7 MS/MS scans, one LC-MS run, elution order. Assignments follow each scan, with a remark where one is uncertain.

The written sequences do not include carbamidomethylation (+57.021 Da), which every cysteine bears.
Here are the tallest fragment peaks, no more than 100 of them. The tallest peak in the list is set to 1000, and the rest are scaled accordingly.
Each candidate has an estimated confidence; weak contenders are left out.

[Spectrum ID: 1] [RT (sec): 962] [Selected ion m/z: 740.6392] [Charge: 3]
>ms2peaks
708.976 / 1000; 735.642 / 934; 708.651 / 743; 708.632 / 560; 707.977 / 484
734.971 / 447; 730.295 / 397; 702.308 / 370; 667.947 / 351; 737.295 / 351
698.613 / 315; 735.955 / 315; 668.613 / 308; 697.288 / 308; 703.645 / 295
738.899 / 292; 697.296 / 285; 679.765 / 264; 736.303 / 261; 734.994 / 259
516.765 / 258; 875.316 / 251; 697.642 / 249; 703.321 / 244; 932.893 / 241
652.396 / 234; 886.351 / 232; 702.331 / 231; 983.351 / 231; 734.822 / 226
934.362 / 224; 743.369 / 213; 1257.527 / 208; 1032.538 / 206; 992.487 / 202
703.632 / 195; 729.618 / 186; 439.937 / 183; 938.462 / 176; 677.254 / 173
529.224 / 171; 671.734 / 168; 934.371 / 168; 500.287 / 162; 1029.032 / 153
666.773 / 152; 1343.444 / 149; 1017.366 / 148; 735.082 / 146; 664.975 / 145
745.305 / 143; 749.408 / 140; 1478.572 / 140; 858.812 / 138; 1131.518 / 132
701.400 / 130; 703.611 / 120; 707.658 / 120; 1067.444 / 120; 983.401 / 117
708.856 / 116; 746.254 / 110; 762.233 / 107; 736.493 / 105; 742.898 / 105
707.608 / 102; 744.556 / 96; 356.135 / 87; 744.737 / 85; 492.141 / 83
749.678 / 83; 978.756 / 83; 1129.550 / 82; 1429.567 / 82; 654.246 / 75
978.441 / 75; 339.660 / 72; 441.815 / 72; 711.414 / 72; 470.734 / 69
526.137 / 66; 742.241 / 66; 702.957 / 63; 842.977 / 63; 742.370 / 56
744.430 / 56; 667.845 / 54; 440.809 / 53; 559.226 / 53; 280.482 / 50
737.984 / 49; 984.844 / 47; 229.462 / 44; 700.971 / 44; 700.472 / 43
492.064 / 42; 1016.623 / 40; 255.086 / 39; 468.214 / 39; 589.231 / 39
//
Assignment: MSHS(ph)SSSDTDINEIHTNHK (35%); MSHSS(ph)SSDTDINEIHTNHK (20%); MSHSSSSDT(ph)DINEIHTNHK (15%); MSHSSSS(ph)DTDINEIHTNHK (10%); other (20%)
Precursor neutral mass: 2218.896 Da
Fragment matches, taking the likeliest candidate:
* 707.977 = prec-H3PO4+++
* 734.971 = prec-NH3+++
* 667.947 = y(17)+++
* 932.893 = y(16)++
* 992.487 = y(8)
* 671.734 = b(12)++
* 1017.366 = b(10)-H3PO4
* 749.408 = y(6)
* 356.135 = b(3)

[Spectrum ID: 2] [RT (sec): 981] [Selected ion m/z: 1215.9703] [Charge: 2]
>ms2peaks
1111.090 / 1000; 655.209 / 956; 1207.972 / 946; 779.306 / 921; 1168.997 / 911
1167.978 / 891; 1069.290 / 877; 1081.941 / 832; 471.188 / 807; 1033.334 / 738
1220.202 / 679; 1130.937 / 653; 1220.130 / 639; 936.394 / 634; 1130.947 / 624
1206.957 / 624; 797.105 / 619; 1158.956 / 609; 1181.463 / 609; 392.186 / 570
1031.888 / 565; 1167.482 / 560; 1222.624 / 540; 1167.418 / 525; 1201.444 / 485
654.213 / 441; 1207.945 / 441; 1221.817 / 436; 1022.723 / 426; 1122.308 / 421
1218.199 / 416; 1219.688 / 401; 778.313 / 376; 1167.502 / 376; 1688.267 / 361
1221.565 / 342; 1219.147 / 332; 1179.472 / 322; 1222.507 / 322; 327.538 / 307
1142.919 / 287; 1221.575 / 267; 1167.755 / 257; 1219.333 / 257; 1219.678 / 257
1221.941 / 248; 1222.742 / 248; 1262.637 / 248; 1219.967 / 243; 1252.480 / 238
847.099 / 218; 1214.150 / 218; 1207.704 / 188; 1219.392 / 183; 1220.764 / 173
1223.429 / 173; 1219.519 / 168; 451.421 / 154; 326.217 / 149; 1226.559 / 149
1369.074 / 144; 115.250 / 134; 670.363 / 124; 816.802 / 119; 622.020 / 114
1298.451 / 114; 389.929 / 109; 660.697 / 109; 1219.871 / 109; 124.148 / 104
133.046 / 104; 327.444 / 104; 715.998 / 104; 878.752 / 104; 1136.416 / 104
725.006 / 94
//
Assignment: NGSLDS(ph)PGKQDTEEDEEEDEK (50%); NGS(ph)LDSPGKQDTEEDEEEDEK (40%)
Precursor neutral mass: 2429.926 Da
Fragment matches, taking the likeliest candidate:
* 936.394 = b(9)
* 1206.957 = prec-H2O++
* 1158.956 = y(20)++
* 654.213 = b(6)
* 778.313 = y(6)
* 1179.472 = b(11)
* 1142.919 = b(20)++
* 1252.480 = y(10)

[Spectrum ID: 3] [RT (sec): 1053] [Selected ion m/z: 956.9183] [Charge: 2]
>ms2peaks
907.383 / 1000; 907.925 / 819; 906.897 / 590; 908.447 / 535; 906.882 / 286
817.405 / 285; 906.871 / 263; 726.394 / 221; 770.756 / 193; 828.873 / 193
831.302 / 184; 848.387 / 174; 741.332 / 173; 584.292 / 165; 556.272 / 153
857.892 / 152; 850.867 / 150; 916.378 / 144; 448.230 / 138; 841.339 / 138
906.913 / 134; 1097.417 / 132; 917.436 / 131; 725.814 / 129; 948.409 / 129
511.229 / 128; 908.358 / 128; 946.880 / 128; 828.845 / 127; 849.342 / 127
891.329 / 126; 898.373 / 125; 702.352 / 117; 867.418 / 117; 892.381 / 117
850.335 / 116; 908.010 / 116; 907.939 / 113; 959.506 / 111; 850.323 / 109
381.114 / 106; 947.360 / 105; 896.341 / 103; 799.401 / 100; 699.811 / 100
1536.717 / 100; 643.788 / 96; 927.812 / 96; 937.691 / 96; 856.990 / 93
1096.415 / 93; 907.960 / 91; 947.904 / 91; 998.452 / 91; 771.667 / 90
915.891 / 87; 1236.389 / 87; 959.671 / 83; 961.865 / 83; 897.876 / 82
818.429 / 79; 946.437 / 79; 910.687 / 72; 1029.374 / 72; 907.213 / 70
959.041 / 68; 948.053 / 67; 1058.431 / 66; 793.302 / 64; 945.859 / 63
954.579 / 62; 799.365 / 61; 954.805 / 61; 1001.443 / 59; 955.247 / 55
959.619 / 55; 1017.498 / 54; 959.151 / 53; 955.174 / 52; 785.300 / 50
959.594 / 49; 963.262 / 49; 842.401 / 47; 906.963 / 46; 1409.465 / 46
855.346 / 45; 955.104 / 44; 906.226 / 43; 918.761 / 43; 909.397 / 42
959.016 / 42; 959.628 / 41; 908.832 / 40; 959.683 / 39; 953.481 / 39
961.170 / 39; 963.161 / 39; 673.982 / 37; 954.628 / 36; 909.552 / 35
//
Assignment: RSELS(ph)QDAEPAGSQETK (45%); RS(ph)ELSQDAEPAGSQETK (15%); other (40%)
Precursor neutral mass: 1911.822 Da
Fragment matches, taking the likeliest candidate:
* 907.925 = prec-H3PO4++
* 817.405 = y(8)
* 948.409 = prec-NH3++
* 896.341 = b(7)
* 799.401 = y(8)-H2O
* 1096.415 = b(9)
* 947.904 = prec-H2O++
* 998.452 = b(9)-H3PO4
* 946.437 = y(9)

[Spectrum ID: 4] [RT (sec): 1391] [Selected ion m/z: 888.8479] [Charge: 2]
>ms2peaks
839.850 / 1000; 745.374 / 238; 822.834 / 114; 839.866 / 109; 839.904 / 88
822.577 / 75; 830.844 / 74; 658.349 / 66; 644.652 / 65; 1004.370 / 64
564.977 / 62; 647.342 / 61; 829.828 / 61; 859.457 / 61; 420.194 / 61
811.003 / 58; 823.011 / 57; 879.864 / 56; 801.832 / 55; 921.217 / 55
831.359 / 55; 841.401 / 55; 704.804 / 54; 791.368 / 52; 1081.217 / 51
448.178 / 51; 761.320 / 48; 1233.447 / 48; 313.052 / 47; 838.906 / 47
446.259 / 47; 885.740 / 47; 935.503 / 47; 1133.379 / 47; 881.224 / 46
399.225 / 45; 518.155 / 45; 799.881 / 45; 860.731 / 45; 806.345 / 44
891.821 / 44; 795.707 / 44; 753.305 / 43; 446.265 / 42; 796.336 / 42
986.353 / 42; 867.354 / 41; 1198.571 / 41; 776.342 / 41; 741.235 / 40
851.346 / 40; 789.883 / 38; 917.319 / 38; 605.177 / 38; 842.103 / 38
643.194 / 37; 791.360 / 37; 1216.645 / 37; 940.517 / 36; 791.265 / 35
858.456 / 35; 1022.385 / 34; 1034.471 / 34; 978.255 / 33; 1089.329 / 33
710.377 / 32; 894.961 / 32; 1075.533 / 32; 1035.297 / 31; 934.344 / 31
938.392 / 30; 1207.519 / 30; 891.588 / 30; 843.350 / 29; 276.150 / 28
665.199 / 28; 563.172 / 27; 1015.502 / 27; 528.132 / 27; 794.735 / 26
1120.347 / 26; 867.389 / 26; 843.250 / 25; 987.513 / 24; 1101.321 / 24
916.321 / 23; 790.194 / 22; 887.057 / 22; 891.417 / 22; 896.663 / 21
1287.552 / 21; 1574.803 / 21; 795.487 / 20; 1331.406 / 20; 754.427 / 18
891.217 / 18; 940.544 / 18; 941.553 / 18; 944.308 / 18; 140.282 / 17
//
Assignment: SSGHS(ph)S(ph)SELSPDAVEK (25%); S(ph)SGHS(ph)SSELSPDAVEK (15%); S(ph)SGHSS(ph)SELSPDAVEK (10%); SS(ph)GHS(ph)SSELSPDAVEK (10%); other (40%)
Precursor neutral mass: 1775.681 Da
Fragment matches, taking the likeliest candidate:
* 839.850 = prec-H3PO4++
* 745.374 = y(7)
* 658.349 = y(6)
* 1233.447 = b(12)-H3PO4
* 446.259 = y(4)
* 796.336 = y(15)-H3PO4++
* 605.177 = b(6)-H3PO4
* 858.456 = y(8)
* 934.344 = b(9)-H3PO4
* 987.513 = y(9)
* 1101.321 = b(10)-H2O
* 790.194 = b(7)
* 1331.406 = b(12)

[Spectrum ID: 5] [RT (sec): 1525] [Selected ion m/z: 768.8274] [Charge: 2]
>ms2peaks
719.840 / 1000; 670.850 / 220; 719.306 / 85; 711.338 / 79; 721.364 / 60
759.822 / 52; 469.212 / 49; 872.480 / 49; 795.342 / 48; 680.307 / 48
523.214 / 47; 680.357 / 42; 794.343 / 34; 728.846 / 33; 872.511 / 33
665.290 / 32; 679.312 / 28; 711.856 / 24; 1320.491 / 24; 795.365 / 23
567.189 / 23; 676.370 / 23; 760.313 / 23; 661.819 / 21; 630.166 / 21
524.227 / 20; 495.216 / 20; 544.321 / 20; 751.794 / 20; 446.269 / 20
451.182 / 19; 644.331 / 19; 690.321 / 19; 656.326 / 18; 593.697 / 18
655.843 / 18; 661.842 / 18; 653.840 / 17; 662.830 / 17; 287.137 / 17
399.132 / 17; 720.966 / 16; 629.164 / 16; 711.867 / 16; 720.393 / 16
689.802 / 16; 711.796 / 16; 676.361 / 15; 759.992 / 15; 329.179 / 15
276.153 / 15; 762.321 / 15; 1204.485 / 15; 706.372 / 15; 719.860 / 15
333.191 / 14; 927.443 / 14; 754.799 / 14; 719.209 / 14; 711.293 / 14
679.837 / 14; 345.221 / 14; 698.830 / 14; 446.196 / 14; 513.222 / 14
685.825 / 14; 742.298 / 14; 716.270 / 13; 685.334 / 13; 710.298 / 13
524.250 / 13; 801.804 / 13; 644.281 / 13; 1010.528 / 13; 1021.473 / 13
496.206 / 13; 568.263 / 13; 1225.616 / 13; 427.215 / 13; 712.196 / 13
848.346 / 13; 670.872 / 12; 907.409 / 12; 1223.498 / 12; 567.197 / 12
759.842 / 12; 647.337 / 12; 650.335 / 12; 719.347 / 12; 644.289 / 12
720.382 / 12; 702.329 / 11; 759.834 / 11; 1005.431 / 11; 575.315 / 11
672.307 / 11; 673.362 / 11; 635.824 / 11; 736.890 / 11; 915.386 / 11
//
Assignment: S(ph)RSSS(ph)PVTELASR (55%); SRSS(ph)S(ph)PVTELASR (15%); S(ph)RSS(ph)SPVTELASR (10%); SRS(ph)SS(ph)PVTELASR (10%)
Precursor neutral mass: 1535.640 Da
Fragment matches, taking the likeliest candidate:
* 719.840 = prec-H3PO4++
* 759.822 = prec-H2O++
* 872.480 = y(8)
* 567.189 = b(5)-H3PO4
* 760.313 = prec-NH3++
* 446.269 = y(4)
* 676.361 = y(6)
* 1204.485 = b(10)
* 333.191 = y(3)
* 685.334 = y(12)++
* 1021.473 = y(9)-H2O
* 575.315 = y(5)

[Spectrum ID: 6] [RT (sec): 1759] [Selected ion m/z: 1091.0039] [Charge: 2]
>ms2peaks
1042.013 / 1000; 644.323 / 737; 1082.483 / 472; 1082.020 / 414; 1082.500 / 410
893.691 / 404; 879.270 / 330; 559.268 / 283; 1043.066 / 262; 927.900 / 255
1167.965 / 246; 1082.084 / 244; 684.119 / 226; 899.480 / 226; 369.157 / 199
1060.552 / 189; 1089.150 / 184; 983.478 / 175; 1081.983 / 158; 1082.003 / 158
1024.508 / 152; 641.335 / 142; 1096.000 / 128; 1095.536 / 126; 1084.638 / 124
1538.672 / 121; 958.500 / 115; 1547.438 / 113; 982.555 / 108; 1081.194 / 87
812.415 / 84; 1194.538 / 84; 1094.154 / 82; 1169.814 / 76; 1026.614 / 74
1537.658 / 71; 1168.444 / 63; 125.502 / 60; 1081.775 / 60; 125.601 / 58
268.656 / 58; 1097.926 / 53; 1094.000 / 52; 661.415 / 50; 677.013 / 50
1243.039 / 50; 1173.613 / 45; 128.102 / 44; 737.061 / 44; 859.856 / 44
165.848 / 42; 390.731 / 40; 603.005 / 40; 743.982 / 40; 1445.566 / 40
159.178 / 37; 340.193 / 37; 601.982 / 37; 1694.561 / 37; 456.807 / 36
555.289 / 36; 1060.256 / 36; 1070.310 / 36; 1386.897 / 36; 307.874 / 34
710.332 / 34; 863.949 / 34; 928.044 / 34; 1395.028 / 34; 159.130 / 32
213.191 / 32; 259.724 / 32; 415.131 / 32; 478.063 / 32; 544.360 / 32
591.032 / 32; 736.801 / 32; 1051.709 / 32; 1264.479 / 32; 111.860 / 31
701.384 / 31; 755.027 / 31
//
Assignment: ESTQLS(ph)PADLTEGKPTDPSK (50%); ESTQLSPADLT(ph)EGKPTDPSK (5%); other (45%)
Precursor neutral mass: 2179.993 Da
Fragment matches, taking the likeliest candidate:
* 1042.013 = prec-H3PO4++
* 644.323 = y(6)
* 1082.483 = prec-NH3++
* 559.268 = b(5)
* 1082.003 = prec-H2O++
* 1024.508 = b(10)-H3PO4
* 1538.672 = b(14) isotope
* 958.500 = y(9)
* 812.415 = y(8)-NH3
* 1537.658 = b(14)

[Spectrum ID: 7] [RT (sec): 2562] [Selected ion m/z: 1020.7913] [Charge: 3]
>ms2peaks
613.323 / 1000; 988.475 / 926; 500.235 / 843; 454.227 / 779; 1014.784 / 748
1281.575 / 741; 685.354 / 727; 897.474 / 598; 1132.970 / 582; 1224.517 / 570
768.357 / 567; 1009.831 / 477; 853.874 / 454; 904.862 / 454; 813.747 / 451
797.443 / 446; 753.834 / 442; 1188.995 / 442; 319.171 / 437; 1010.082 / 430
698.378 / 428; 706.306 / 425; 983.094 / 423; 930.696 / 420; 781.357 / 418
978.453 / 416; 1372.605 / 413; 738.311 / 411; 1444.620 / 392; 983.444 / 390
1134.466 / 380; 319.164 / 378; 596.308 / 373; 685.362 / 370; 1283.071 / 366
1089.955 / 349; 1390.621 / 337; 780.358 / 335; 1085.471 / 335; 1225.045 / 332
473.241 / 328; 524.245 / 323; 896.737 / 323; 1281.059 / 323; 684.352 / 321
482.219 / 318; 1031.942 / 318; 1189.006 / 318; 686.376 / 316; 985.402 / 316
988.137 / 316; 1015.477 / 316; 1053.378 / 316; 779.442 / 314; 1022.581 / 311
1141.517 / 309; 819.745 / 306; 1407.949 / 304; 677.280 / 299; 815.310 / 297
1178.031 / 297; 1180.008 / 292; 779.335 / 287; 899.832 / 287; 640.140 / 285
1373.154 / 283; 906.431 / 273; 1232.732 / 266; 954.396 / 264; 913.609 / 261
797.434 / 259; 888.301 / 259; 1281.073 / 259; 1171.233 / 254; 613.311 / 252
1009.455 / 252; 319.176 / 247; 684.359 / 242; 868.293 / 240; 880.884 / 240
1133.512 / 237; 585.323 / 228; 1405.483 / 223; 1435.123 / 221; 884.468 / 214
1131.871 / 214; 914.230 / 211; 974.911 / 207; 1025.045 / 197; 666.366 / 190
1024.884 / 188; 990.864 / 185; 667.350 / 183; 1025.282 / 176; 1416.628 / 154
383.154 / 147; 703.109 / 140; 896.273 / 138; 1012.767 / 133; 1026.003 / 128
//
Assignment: EVGDVIALSDITSSGAADRS(ph)QEPS(ph)PVGSR (40%); EVGDVIALSDITSS(ph)GAADRSQEPS(ph)PVGSR (15%); EVGDVIALSDITS(ph)SGAADRSQEPS(ph)PVGSR (10%); EVGDVIALSDIT(ph)SSGAADRSQEPS(ph)PVGSR (5%); other (30%)
Precursor neutral mass: 3059.352 Da
Fragment matches, taking the likeliest candidate:
* 613.323 = b(6)
* 988.475 = prec-H3PO4+++ isotope
* 500.235 = b(5)
* 1014.784 = prec-H2O+++
* 1281.575 = y(24)++ isotope
* 1224.517 = y(23)++
* 797.443 = b(8)
* 319.171 = y(3)
* 482.219 = b(5)-H2O
* 1189.006 = y(22)++
* 988.137 = prec-H3PO4+++
* 779.442 = b(8)-H2O
* 1141.517 = b(22)++
* 1180.008 = y(22)-H2O++
* 779.335 = y(7)
* 1281.073 = y(24)++
* 684.359 = b(7)
* 585.323 = a(6)
* 1435.123 = b(28)-NH3++
* 884.468 = b(9)
* 974.911 = y(18)++
* 1416.628 = y(27)++
* 383.154 = b(4)-H2O

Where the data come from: The biological material was derived from Homo sapiens. The sample: strain: HEK293T; material: cell lysate; extract: TiO2 phosphopeptide enrichment; genotype: GFP only (control). Digested with trypsin.